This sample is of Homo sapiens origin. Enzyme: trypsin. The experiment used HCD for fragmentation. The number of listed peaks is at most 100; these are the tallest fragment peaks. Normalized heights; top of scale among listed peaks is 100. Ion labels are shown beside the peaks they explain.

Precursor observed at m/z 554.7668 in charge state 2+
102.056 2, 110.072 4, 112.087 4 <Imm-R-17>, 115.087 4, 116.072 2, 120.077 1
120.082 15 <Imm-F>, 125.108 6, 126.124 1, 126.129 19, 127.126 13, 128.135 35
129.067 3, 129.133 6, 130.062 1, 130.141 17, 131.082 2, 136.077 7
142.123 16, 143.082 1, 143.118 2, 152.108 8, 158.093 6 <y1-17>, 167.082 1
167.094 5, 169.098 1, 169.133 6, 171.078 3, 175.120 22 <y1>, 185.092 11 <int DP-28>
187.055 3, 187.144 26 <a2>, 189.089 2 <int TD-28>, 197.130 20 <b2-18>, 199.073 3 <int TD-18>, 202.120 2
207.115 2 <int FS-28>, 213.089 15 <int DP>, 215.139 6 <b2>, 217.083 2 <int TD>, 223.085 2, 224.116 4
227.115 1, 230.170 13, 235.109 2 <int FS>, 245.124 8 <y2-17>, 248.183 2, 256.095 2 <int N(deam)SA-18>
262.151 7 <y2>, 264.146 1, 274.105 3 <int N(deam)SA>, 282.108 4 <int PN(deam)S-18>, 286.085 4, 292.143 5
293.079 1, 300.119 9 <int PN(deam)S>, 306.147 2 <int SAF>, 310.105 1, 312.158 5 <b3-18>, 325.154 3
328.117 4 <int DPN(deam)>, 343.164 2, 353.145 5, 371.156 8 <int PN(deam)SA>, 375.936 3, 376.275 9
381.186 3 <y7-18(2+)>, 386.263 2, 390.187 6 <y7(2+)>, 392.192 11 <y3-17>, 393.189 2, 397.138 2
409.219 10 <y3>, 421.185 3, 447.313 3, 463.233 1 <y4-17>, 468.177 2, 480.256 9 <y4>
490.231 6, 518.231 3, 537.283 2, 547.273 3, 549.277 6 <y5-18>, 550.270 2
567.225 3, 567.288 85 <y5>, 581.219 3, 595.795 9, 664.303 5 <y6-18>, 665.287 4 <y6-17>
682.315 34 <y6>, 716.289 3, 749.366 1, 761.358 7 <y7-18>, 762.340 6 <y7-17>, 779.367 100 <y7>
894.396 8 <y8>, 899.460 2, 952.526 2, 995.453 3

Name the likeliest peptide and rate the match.
* LTDPN(deam)SAFSR	0.99

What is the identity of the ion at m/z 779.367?
The peak at m/z 779.367 is assigned to y7, which represents the last 7 residues (PNSAFSR), charge 1+.

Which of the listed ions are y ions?
y1, y2, y3, y4, y5, y6, y7 and y8.

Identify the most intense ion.
m/z 779.367, ion y7, the last 7 residues (PNSAFSR), charge 1+.